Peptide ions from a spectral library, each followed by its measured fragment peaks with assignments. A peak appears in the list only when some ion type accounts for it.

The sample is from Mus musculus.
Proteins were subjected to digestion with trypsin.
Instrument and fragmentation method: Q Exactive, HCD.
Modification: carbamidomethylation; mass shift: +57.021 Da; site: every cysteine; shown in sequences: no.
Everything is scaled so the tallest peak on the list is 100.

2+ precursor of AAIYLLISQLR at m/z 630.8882
1005.610; 82 (y8)
842.541; 96 (y7)
729.465; 100 (y6)
616.377; 69 (y5)
503.293; 55 (y4)
419.229; 18 (b4)
348.191; 16 (int AIY)
277.155; 23 (int IY)
256.165; 67 (b3)
175.120; 20 (y1)
136.076; 16 (imm(Y))
Match probability: 0.99

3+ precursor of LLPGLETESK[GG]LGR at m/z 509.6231
1203.627; 18 (y10)
1033.527; 26 (y8)
1015.505; 5 (y8-H2O)
904.482; 39 (y7)
674.394; 34 (y5)
650.845; 75 (y11++)
641.839; 13 (y11-H2O++)
627.293; 6 (int PGLETE)
593.821; 8 (y10-H2O++ M+1)
593.315; 6 (y10-H2O++)
587.365; 11 (y4)
573.804; 5 (y9++)
498.253; 6 (int PGLET)
434.232; 19 (y11+++)
397.208; 21 (int PGLE)
345.224; 34 (y3)
337.700; 7 (y5++)
268.165; 19 (int LPG)
232.140; 28 (y2)
227.175; 32 (b2)
199.180; 100 (a2)
175.119; 21 (y1)
171.112; 12 (int GL)
155.081; 45 (int PG)
143.117; 24 (int GL-CO)
127.086; 6 (int PG-CO)
Match probability: 0.99

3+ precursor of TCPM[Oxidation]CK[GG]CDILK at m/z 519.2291
1050.502; 9 (y7)
647.801; 86 (y9++)
615.802; 83 (y9-CH4SO++)
599.272; 12 (y8++)
373.279; 10 (y3)
262.085; 63 (b2)
260.196; 38 (y2)
234.090; 37 (a2)
147.113; 73 (y1)
130.086; 47 (y1-NH3)
129.102; 100 (y1-H2O)
Match probability: 0.99

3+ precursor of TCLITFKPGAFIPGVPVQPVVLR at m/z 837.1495
1645.979; 8 (y16)
1349.727; 14 (b12)
1236.645; 9 (b11)
1160.715; 63 (y11)
1063.655; 8 (y10)
907.572; 100 (y8)
810.520; 3 (y7)
736.366; 3 (b6)
718.360; 3 (b6-H2O)
711.445; 9 (y6)
583.394; 21 (y5)
580.858; 17 (y11++)
503.827; 3 (y9++)
486.271; 3 (int PGAFI)
454.290; 24 (y8++)
375.171; 18 (b3)
373.185; 3 (int PGAF)
325.187; 10 (int PVQ)
262.085; 20 (b2)
254.149; 13 (int PGV)
226.155; 9 (int KP)
197.128; 4 (int VP)
175.120; 4 (y1)
Match probability: 0.99